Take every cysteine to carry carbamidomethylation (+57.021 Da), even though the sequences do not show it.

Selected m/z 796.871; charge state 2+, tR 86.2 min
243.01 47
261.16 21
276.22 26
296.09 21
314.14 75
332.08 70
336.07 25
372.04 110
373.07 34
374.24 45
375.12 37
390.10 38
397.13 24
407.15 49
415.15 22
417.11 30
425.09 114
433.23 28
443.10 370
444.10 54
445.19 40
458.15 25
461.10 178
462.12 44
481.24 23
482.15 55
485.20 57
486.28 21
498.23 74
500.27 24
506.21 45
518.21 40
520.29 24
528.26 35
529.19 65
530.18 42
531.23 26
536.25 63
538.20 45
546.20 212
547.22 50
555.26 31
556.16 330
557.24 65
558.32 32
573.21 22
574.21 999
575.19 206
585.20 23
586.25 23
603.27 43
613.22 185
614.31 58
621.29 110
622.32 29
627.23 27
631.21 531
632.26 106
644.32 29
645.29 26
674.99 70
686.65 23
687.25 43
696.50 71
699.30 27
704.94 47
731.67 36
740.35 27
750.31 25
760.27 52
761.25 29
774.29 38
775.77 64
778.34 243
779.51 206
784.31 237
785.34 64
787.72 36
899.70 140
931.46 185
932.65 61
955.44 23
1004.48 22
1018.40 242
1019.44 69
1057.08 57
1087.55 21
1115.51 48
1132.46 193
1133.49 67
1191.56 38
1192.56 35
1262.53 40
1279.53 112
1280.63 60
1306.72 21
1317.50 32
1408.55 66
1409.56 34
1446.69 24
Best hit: LAEFNSFYDMVEK
Probability correct: 99%
Could also be: nothing close
Modified residues: none
Chemical formula: C73H105N15O23S
Theoretical neutral mass: 1591.7228 Da
Bonds covered: 10 of 12
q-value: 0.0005
Organism: Thermaerobacillus caldiproteolyticus
Order taken from the database: L1-A2, M10-V11
Interpreted peaks: y2 = 276.22; y4 = 506.21; y5 = 621.29; y6 = 784.31; y7 = 931.46; y8 = 1018.40; y9 = 1132.46; y10 = 1279.53; y11 = 1408.55; b3 = 314.14; b4 = 461.10; b9 = 1087.55; b11 = 1317.50; b12 = 1446.69; y5-H2O = 603.27; y9-NH3 = 1115.51; y10-NH3 = 1262.53; y10-H2O 2+ = 631.21; b3-H2O = 296.09; b4-H2O = 443.10; b6-H2O = 644.32; b8-NH3 = 955.44; a4 = 433.23; b4-H2O isotope = 444.10; b4 isotope = 462.12; y5 isotope = 622.32; y6 isotope = 785.34; y7 isotope = 932.65; y8 isotope = 1019.44; y9 isotope = 1133.49; y10 isotope = 1280.63; y11 isotope = 1409.56

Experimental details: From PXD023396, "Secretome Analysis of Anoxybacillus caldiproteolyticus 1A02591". Species of origin: Thermaerobacillus caldiproteolyticus. Sample conditions: strain: 1A02591; material: culture supernatant (secretome); medium: casein medium (0.3% casein, 0.2% yeast extract, artificial seawater, pH 7.5); time: 12 h growth at 55°C; extract: TCA/acetone precipitated proteins, trypsin digest; genome: JAEILW000000000. Proteins were subjected to digestion with trypsin. MS/MS on LTQ Orbitrap Elite, fragmentation by CID. Fragment tolerance: 0.5 m/z.